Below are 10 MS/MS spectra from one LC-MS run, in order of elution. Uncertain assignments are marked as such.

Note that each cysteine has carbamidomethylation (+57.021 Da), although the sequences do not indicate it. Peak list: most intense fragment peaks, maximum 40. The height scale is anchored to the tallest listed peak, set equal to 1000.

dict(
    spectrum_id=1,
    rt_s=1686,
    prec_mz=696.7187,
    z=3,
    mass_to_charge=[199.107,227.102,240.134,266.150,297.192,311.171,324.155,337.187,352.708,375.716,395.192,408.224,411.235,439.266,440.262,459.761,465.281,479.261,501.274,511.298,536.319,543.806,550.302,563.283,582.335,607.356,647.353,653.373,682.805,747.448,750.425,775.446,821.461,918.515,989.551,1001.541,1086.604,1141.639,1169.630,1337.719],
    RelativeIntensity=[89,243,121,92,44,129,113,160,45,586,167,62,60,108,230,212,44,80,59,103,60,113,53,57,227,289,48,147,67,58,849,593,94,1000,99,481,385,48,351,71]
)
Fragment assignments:
440.262	y4
511.298	y5 +A
582.335	y6 +A
653.373	y7 +A
750.425	y8 +P
375.716	y8++
821.461	y9 +A
411.235	y9++
918.515	y10 +P
459.761	y10++
989.551	y11 +A
1086.604	y12 +P
543.806	y12++
297.192	b3 +KPA
439.266	b5 +AA
536.319	b6 +P
607.356	b7 +A
352.708	b8++ +P
775.446	b9 +A
1001.541	b11 +PE
501.274	b11++
1169.630	b13 +PA
1337.719	b15 +PA
747.448	a9
1141.639	a13
199.107	PE-CO internal
227.102	PE internal
240.134	PAA internal
266.150	PAP internal
311.171	PAAA internal
324.155	PEP internal
337.187	APAP internal
395.192	PAPE internal
408.224	PAAAP internal
479.261	PAAAPA internal
563.283	PAPAPE internal
Best hit: KPAAAPAPAPEPAPAPAAAPAPR at M+1
ID confidence: 0.99
Close rivals: none found

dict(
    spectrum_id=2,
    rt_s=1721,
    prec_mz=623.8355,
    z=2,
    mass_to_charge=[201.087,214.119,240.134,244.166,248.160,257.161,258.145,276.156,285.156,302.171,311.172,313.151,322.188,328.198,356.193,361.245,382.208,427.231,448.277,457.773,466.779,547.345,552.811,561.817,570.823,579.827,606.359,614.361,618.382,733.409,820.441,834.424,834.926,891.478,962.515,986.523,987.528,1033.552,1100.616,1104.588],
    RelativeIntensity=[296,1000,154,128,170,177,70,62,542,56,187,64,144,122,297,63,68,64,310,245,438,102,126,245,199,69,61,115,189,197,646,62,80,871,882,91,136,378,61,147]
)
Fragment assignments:
248.160	y2 +TK
361.245	y3 +I
448.277	y4 +S
547.345	y5 +V
618.382	y6 +A
733.409	y7 +N[Deamidated]
820.441	y8 +S
891.478	y9 +A
962.515	y10 +A
1033.552	y11 +A
1104.588	y12 +A
214.119	b3 +AAA
285.156	b4 +A
356.193	b5 +A
427.231	b6 +A
257.161	a4
328.198	a5
240.134	AVS-H2O internal
258.145	AVS internal
302.171	SIT internal
Best hit: AAAAAASN[Deamidated]AVSITK
ID confidence: 0.99
Close rivals: none found
Precursor error: -0.0 ppm

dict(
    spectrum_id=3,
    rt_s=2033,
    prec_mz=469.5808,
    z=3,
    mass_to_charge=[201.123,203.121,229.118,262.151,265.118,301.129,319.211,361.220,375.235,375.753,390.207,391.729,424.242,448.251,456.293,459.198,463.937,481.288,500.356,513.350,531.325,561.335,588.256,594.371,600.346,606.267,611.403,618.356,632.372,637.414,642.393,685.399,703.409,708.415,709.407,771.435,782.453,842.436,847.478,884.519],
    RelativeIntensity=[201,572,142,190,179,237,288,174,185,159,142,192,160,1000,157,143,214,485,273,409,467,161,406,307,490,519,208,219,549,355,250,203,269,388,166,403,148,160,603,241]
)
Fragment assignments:
375.235	y3 +SLR
531.325	y5 +GV
632.372	y6 +T
703.409	y7 +A
301.129	b2 +HY
459.198	b4 +AS
606.267	b5 +F
456.293	y4-H2O
685.399	y7-H2O
782.453	y8-H2O
391.729	y8-H2O++
588.256	b5-H2O
Best hit: HYASFPATGVSLR at M+1
ID confidence: 0.99
Close rivals: none found

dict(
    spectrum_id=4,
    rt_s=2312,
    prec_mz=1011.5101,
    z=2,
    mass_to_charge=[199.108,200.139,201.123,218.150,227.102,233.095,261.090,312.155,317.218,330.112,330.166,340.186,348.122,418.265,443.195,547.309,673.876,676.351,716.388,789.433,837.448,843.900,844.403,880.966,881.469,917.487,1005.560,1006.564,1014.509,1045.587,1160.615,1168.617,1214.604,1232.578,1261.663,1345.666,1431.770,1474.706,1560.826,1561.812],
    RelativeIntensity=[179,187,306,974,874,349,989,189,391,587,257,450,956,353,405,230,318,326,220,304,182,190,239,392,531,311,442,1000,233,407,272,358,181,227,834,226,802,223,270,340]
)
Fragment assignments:
218.150	y2 +AK
317.218	y3 +V
418.265	y4 +T
547.309	y5 +E
676.351	y6 +E
789.433	y7 +I
917.487	y8 +Q
1045.587	y9 +K
1160.615	y10 +D
1261.663	y11 +T
1431.770	y13 +GL
716.388	y13++
837.448	y15++ +LE
880.966	y16++ +S
261.090	b2 +ME
348.122	b3 +S
1232.578	b11
1345.666	b12 +I
1474.706	b13 +E
200.139	y2-H2O
201.123	y2-NH3
330.112	b3-H2O
443.195	b4-H2O
843.900	b15-H2O++
233.095	a2
312.155	ESL-H2O internal
330.166	ESL internal
844.403	b15-H2O++ 13C
881.469	y16++ 13C
Best hit: MESLEGLTDKQIEETVAK at M+1
ID confidence: 0.99
Close rivals: none found

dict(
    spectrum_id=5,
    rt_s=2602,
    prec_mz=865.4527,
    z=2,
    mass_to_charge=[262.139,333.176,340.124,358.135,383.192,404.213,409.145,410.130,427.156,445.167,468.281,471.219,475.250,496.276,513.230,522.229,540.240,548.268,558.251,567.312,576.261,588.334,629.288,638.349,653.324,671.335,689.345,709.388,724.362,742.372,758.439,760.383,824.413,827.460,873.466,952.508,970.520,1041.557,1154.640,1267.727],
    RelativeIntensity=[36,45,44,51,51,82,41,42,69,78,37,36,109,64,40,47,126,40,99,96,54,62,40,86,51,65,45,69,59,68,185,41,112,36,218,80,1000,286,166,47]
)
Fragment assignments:
262.139	y2 +DK
333.176	y3 +A
404.213	y4 +A
475.250	y5 +A
588.334	y6 +L
758.439	y8 +GL
873.466	y9 +N[Deamidated]
970.520	y10 +P
1041.557	y11 +A
1154.640	y12 +L
1267.727	y13 +L
576.261	b7
689.345	b8 +L
760.383	b9 +A
952.508	y10-H2O
358.135	b5-H2O
445.167	b6-H2O
558.251	b7-H2O
671.335	b8-H2O
742.372	b9-H2O
548.268	a7
383.192	PN[Deamidated]GL internal
496.276	PN[Deamidated]GLL internal
567.312	PN[Deamidated]GLLA internal
Best hit: SSGSGSLLAPN[Deamidated]GLLAAADK
ID confidence: 0.99
Close rivals: none found
Precursor error: +0.8 ppm

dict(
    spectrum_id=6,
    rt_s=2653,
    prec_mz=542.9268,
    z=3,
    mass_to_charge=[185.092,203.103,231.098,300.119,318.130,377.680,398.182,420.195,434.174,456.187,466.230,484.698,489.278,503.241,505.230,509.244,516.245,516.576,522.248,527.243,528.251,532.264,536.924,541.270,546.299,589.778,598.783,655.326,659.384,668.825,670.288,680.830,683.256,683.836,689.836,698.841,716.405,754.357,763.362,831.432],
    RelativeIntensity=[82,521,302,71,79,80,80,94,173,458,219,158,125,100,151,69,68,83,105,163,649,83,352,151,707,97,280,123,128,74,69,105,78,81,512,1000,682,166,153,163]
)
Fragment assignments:
489.278	y4
546.299	y5 +G
659.384	y6 +L
716.405	y7 +G
831.432	y8 +D
598.783	y11++ +D[Cation:Ca]VL
655.326	y12++ +I
698.841	y13++ +S
466.230	y13+++
763.362	y14++ +E
509.244	y14+++
231.098	b2 +TE
318.130	b3 +S
683.256	b6 +ID[Cation:Ca]V
589.778	y11-H2O++
689.836	y13-H2O++
754.357	y14-H2O++
300.119	b3-H2O
203.103	a2
536.924	precursor-H2O+++
Best hit: TESIDVLDGLGSNIR with a calcium ion in place of two protons (+37.947 Da); the site is not settled
ID confidence: 0.90
Close rivals: none found

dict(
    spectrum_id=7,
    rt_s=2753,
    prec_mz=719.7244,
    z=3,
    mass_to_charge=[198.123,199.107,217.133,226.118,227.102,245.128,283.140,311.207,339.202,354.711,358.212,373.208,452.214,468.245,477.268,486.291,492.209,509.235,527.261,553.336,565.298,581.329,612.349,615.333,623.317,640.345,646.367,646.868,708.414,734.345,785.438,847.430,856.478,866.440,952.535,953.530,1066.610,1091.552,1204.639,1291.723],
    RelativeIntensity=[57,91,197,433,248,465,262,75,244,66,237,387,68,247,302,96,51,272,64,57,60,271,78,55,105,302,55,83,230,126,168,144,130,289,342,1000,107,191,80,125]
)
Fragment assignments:
373.208	y3 +PEK
486.291	y4 +I
615.333	y5 +E
785.438	y7 +GI
856.478	y8 +A
953.530	y9 +P
477.268	y9++
1066.610	y10 +L
1291.723	y12 +PQ
646.367	y12++
245.128	b2 +PF
358.212	b3 +I
640.345	b6 +PGQ
866.440	b8 +PE
1091.552	b10 +PQ
1204.639	b11 +L
623.317	b6-NH3
217.133	a2
612.349	a6
198.123	QP-CO internal
199.107	PE-CO internal
226.118	QP internal
227.102	PE internal
283.140	PGQ internal
339.202	PQL internal
452.214	QPEP internal
468.245	EPQL internal
509.235	PGQPE internal
565.298	PEPQL internal
581.329	PAGIEI internal
646.868	y12++ 13C
Best hit: PFIPGQPEPQLPAGIEIPEK
ID confidence: 0.99
Close rivals: none found
Precursor error: -0.2 ppm

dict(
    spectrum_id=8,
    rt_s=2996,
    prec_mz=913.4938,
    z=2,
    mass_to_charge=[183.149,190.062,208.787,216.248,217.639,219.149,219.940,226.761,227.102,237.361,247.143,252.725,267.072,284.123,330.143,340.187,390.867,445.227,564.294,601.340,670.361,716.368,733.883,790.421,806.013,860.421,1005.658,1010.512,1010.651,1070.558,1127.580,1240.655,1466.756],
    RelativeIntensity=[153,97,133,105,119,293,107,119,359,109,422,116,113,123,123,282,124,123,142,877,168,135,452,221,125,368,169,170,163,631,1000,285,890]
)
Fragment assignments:
601.340	y6
716.368	y7 +N[Deamidated]
860.421	y9 +GS
1070.558	y11 +PI
1127.580	y12 +G
564.294	y12++
1240.655	y13 +L
1466.756	y15 +PE
733.883	y15++
790.421	y16++ +L
247.143	b2 +FV
219.149	a2
227.102	PE internal
340.187	LPE internal
Best hit: FVLPELGPIGSN[Deamidated]GLANAR
ID confidence: 0.90
Close rivals: none found
Precursor error: -0.2 ppm

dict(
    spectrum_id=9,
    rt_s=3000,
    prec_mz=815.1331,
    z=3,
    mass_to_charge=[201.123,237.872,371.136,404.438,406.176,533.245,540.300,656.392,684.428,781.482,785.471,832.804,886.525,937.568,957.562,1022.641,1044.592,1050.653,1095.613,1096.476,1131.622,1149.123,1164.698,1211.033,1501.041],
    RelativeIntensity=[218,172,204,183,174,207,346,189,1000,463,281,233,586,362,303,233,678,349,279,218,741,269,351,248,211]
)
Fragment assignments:
684.428	y6
785.471	y7 +T
886.525	y8 +T
957.562	y9 +A
1044.592	y10 +S
1131.622	y11 +S
781.482	b7
937.568	b9 +VG
1050.653	b10 +L
1164.698	b11 +N
656.392	b12++ +F
1149.123	y22-NH3++
540.300	PTLEV internal
Best hit: KLPTLEVVGLNFSSATTPDLLVK at M+1
ID confidence: 0.90
Close rivals: none found

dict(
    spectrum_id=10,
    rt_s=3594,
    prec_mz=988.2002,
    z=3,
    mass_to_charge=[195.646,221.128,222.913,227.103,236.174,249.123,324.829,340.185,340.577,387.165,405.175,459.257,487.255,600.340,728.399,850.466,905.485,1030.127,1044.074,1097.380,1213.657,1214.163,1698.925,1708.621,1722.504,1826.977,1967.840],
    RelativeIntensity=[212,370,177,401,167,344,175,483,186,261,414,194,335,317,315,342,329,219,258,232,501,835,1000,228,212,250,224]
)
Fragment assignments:
1698.925	y15
1826.977	y16 +Q
1044.074	y18++ +FI
1213.657	y21++ +PEL
249.123	b2 +TF
728.399	y13-NH3++
905.485	y16-NH3++
405.175	b4-H2O
221.128	a2
227.103	PE internal
340.185	LPE internal
487.255	PELF internal
600.340	PELFI internal
1214.163	y21++ 13C
Best hit: TFSSLPELFIQPESLEEIEKVVSLAR at M+1
ID confidence: 0.60
Close rivals: none found

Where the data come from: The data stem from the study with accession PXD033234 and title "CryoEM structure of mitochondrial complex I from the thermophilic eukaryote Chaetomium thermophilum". Sample: Thermochaetoides thermophila. Mitochondrial complex I was purified from the thermophilic fungus Chaetomium thermophilum for a cryo-EM structure study. A single proteomic run checks the protein composition of the purified complex. Recorded for this sample: material: purified mitochondrial complex I. Protein cleavage by trypsin. Instrument used: Orbitrap Fusion Lumos. Fragmentation used: HCD.